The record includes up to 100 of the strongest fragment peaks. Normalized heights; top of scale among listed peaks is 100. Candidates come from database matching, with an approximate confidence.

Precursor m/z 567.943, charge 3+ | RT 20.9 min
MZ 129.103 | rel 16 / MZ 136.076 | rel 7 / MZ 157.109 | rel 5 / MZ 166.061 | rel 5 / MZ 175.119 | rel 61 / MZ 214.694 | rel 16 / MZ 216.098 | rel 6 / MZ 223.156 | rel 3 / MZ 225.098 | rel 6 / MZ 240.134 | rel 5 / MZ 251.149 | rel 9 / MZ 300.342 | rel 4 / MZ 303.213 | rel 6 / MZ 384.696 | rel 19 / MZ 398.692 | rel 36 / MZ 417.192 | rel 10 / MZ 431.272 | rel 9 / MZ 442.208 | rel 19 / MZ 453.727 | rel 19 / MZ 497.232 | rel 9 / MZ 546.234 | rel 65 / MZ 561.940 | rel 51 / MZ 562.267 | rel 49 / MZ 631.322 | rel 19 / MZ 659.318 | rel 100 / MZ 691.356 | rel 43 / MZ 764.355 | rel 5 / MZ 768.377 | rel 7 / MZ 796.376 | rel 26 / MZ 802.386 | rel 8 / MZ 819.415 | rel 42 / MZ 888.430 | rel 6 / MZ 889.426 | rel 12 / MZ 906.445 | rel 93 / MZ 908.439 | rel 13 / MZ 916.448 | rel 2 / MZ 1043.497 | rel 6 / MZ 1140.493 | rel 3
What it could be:
1) RMEELHSQEMQKR | 99%
PTMs: none
Chemical formula: C68H116N24O23S2
Calculated mass: 1700.8087 Da
Intensity explained: 89%
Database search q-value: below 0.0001
Organism: Mus musculus
Identified fragments: y(1) at 175.119; y(2) at 303.213; y(3) at 431.272; y(5) at 691.356; y(6) at 819.415; y(7) at 906.445; y(7)++ at 453.727; y(8) at 1043.497; b(3) at 417.192; b(4) at 546.234; b(5) at 659.318; b(6) at 796.376; b(6)++ at 398.692; b(7)++ at 442.208; b(12)++ at 764.355; y(1)-H2O at 157.109; y(6)-NH3 at 802.386; y(7)-H2O at 888.430; y(7)-NH3 at 889.426; b(8)-H2O++ at 497.232; a(5) at 631.322; a(6) at 768.377; precursor-H2O+++ at 561.940; precursor-NH3+++ at 562.267; int SQ at 216.098; int LH-CO at 223.156; int HS at 225.098; int LH at 251.149

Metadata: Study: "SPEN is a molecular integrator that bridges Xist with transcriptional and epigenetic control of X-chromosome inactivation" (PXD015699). Organism of origin: Mus musculus. Sample details: material: nuclear extract; extract: GFP-trap immunoprecipitate. Proteins were subjected to digestion with trypsin. Fragmentation: HCD; instrument: Q Exactive HF-X.